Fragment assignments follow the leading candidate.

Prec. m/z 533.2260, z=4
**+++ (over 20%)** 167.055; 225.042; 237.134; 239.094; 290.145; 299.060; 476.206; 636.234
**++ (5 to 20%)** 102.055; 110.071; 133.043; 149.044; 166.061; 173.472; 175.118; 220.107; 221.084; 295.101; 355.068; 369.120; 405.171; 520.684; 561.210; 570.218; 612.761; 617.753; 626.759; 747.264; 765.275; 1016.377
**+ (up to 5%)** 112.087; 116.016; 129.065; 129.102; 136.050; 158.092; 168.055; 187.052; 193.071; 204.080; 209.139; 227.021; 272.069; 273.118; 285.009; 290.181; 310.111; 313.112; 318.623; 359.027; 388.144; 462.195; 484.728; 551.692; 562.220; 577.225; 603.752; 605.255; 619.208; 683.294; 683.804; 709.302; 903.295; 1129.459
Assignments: imm E (102.055) | imm H (110.071) | imm R-NH3 (112.087) | imm C(cam) (133.043) | y1-NH3 (158.092) | y1 (175.118) | a2 (209.139) | b2 (237.134) | y2-NH3 (273.118) | y2 (290.145) | y5-NH3++ (310.111) | y5++ (318.623) | y3-NH3 (388.144) | y3 (405.171) | y4 (476.206) | b9-H2O++ (561.210) | b9++ (570.218) | b10-H2O++ (617.753) | y5-NH3 (619.208) | b10++ (626.759) | y5 (636.234) | b11++ (683.294) | y6-H2O (747.264) | y6 (765.275)
Plausible peptides: {"VHKEC[Carbamidomethyl]C[Carbamidomethyl]H[Oxidation]GDLLEC[Carbamidomethyl]ADDR": "70%", "anything else": "30%"}
Measured neutral mass: 2128.875 Da

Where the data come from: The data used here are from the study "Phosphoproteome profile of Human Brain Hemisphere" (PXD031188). Sample: Homo sapiens. Sample conditions: material: brain, cerebellar vermis; hemisphere: right; extract: TiO2 phosphopeptide enrichment. Proteolysis: trypsin. Fragmentation: HCD; instrument: Orbitrap Fusion.